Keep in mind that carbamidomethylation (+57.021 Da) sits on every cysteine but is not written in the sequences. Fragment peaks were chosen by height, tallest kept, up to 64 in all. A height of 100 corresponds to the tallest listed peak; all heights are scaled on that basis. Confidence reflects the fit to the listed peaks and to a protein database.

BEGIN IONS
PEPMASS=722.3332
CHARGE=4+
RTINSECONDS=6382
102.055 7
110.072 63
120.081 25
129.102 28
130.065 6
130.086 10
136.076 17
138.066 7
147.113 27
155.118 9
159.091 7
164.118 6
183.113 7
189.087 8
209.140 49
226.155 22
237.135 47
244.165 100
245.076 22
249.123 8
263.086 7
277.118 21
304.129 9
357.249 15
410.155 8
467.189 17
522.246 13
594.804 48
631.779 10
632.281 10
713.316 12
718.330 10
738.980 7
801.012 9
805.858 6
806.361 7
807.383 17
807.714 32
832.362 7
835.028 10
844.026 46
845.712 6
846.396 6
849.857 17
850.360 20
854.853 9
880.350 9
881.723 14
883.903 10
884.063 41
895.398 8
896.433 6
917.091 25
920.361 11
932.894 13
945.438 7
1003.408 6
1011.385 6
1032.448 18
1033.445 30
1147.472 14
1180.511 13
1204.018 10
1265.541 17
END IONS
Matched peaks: y1 +K 147.113, y2 +P 244.165, y3 +L 357.249, y10²⁺ 594.804, y20³⁺ 807.383, y21³⁺ +D 845.712, y22³⁺ +D 884.063, y23³⁺ +V 917.091, b2 +HV 237.135, b4 +DD 467.189, b10²⁺ 631.779, b11²⁺ +Y 713.316, b14²⁺ +SAD 849.857, b19³⁺ 738.980, b20³⁺ +W 801.012, b21²⁺ +E 1265.541, b21³⁺ 844.026, b22³⁺ +L 881.723, y1-H2O 129.102, y1-NH3 130.086, y2-H2O 226.155, a2 209.140, imm E 102.055, imm H 110.072, imm Y 136.076, imm W 159.091, b10²⁺ 13C 632.281, y20³⁺ 13C 807.714, b14²⁺ 13C 850.360
Putative IDs:
1. HVDDQGRQYYYSADGSRSEWELPK, probability 99%
Mods: none
Calculated mass: 2885.3005 Da
Precursor mass error: +1.1 ppm
Share of listed intensity explained: 67%
Bond coverage: 12 of 23
Protein match: Rho GTPase-activating protein 12 (ARHGAP12, Q8IWW6)
Location: 367-390
Order not shown by the fragments: Q5-Y10, S12-D14, G15-E19

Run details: The sample under study is from Homo sapiens. Proteolytic enzyme: trypsin. MS/MS fragmentation: HCD.